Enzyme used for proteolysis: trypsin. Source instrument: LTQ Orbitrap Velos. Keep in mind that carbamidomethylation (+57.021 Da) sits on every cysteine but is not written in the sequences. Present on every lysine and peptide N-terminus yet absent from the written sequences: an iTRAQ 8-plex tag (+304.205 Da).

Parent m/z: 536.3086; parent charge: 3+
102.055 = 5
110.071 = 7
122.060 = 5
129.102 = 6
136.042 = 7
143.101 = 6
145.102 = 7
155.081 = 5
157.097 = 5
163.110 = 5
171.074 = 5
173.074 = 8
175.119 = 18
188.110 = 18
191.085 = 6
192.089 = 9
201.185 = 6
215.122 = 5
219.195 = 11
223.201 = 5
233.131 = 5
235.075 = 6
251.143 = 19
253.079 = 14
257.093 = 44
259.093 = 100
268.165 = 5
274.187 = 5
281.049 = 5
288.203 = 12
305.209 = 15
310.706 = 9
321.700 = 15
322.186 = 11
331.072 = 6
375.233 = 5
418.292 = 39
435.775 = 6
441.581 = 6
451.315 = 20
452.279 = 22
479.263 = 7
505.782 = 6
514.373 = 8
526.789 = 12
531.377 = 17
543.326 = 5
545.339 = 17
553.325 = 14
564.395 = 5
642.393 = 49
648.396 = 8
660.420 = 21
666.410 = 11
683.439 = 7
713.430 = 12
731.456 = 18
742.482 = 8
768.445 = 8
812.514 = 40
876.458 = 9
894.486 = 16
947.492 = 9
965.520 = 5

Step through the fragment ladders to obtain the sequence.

Converting the precursor at m/z 536.3086 (3+) to neutral mass gives 1605.904 Da.

For the y series, read from the C-terminus and start from water plus a proton (19.018):
y1 175.119: +156.101 = R
y3 375.233: +200.114 = a gap, perhaps L/I + S, or T + V
y5 545.339: +170.106 = a gap, perhaps A + V, or G + L/I
y6 642.393: +97.054 = P
y7 713.430: +71.037 = A
y8 876.458: +163.028 = M(+31.99)
y9 947.492: +71.034 = A
MH+ minus the last y ion: 659.42 = a gap, not read here

b series (read from the N-terminus; start 1.007, a proton):
b1 418.292: +417.285 = L/I with the terminal +304.21
b2 531.377: +113.085 = L/I
b3 660.420: +129.043 = E
b4 731.456: +71.036 = A
b5 894.486: +163.030 = M(+31.99)
b6 965.520: +71.034 = A

From these steps alone: LLEAM(diox)AP(170.106 Da)(200.114 Da)R. Each L may be isoleucine.

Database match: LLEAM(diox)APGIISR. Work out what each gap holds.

Gap 170.106 -> GI (170.106)
Gap 200.114 -> IS (200.116)
The peptide's calculated mass is 1605.907 Da.

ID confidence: high
Assigned peaks: 102.055 immonium E, 175.119 y1, 268.165 PGI internal, 305.209 intact tag, 321.700 y6++, 375.233 y3, 418.292 b1, 531.377 b2, 545.339 y5, 642.393 y6, 660.420 b3, 713.430 y7, 731.456 b4, 876.458 y8, 894.486 b5, 947.492 y9, 965.520 b6